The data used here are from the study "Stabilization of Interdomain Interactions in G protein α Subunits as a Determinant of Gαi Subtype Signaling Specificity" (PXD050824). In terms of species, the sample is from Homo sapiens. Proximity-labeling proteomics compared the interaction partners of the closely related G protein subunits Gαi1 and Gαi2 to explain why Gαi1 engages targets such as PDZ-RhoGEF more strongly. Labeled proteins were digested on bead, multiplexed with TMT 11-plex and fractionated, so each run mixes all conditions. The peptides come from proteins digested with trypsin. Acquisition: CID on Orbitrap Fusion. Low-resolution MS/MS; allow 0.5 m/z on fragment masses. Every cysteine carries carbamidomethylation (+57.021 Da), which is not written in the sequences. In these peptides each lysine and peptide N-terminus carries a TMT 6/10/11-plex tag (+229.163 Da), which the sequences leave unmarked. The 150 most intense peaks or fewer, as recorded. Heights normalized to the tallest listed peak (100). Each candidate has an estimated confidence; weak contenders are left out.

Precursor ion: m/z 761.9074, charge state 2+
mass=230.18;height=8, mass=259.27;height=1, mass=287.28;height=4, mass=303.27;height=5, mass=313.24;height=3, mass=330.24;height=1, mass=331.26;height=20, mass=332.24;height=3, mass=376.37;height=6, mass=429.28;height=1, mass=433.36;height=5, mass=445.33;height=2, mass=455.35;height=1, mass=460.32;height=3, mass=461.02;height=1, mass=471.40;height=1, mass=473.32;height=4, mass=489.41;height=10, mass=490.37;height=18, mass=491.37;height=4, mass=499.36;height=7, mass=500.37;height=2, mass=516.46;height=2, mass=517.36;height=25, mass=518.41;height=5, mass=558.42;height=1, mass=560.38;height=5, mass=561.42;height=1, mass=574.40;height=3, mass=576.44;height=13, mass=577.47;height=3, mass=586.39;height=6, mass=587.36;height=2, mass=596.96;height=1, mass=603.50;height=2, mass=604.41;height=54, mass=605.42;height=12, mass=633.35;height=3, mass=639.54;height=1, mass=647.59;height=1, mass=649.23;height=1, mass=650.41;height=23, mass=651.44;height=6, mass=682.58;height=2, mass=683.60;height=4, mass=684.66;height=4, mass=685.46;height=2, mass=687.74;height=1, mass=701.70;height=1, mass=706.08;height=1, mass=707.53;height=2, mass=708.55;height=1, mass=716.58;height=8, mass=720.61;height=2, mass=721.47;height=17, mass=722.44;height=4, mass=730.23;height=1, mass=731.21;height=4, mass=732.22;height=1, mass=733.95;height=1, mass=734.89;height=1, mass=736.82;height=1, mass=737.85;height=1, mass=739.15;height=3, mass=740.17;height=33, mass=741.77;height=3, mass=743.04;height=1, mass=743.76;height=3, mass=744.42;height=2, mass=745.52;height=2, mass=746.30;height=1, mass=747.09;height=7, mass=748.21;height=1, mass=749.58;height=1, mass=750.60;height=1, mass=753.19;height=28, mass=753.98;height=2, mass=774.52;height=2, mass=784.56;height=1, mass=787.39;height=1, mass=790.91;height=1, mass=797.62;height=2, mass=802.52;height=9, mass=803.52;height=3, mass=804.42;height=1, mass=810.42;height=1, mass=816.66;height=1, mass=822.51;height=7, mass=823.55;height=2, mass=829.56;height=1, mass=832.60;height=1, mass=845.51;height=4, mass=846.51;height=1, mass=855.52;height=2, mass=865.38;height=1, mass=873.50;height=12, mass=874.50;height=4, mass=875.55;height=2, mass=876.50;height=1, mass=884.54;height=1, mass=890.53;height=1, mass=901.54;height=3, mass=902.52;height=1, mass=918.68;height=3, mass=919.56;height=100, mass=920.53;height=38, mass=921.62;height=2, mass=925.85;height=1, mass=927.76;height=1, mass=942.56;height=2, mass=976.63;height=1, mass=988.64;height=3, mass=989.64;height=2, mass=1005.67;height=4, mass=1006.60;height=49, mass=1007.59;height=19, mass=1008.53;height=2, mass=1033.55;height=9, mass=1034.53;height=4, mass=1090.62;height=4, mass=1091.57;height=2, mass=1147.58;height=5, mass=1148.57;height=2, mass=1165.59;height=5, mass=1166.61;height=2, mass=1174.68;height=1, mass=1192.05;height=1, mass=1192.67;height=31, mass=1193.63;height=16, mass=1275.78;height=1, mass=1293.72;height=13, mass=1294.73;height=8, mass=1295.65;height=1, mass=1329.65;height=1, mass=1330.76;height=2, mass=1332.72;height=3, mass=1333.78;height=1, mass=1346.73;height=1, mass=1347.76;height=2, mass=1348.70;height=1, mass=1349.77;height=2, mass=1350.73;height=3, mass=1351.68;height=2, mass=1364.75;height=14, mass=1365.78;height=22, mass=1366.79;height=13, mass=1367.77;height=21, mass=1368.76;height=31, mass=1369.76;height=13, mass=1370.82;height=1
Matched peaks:
* 376.37 = y1
* 433.36 = y2
* 490.37 = y3
* 650.41 = y4
* 721.47 = y5
* 822.51 = y6
* 919.56 = y7
* 460.32 = y7^2+
* 1006.60 = y8
* 1192.67 = y9
* 331.26 = b1
* 517.36 = b2
* 604.41 = b3
* 802.52 = b5
* 873.50 = b6
* 1033.55 = b7
* 1090.62 = b8
* 1147.58 = b9
* 473.32 = y3-17
* 633.35 = y4-17
* 901.54 = y7-18
* 988.64 = y8-18
* 499.36 = b2-18
* 586.39 = b3-18
* 855.52 = b6-18
* 303.27 = a1
* 489.41 = a2
* 576.44 = a3
* 845.51 = a6
* 753.19 = precursor-18^2+
* 491.37 = y3 isotope
* 518.41 = b2 isotope
* 587.36 = b3-18 isotope
* 605.42 = b3 isotope
* 651.44 = y4 isotope
* 722.44 = y5 isotope
* 803.52 = b5 isotope
* 823.55 = y6 isotope
* 874.50 = b6 isotope
* 920.53 = y7 isotope
* 989.64 = y8-18 isotope
* 1007.59 = y8 isotope
* 1034.53 = b7 isotope
* 1091.57 = b8 isotope
* 1148.57 = b9 isotope
* 1193.63 = y9 isotope
Rank 1: TWSPTACGGK
Estimated confidence: confident
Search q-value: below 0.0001; From protein: SH2 domain-containing adapter protein B (SHB, Q15464); Neutral mass: 1521.800 Da